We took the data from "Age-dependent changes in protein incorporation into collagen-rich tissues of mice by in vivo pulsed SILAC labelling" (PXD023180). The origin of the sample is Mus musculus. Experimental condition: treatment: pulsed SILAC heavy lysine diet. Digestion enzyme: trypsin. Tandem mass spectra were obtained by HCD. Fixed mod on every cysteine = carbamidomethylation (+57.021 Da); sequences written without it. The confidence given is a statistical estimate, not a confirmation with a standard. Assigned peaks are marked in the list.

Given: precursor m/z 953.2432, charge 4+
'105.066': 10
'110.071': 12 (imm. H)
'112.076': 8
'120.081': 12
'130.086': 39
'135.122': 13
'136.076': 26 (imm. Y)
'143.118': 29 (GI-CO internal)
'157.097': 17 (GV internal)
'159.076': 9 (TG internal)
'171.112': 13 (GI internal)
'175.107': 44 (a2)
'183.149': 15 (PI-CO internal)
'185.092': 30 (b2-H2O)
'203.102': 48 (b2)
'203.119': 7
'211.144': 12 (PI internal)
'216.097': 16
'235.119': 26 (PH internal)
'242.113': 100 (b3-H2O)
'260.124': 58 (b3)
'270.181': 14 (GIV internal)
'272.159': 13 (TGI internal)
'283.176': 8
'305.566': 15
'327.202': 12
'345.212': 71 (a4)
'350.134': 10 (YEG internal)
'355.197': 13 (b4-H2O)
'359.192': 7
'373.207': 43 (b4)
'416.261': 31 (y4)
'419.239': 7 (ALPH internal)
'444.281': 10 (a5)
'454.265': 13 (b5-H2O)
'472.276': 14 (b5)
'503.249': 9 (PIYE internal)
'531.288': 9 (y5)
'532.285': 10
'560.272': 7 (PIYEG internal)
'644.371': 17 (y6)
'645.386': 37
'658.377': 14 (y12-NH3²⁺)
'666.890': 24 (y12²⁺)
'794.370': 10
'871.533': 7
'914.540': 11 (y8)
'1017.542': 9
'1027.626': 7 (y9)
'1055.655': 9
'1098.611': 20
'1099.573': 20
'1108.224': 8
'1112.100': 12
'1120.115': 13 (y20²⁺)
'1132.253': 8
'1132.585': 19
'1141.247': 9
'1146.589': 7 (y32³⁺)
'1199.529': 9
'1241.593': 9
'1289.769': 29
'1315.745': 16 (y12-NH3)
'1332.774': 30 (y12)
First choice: TTGIVMDSGDGVTHTVPIYEGYALPHAILR[+0.9840]LDLAGR, tentative
Observed mass: 3808.944 Da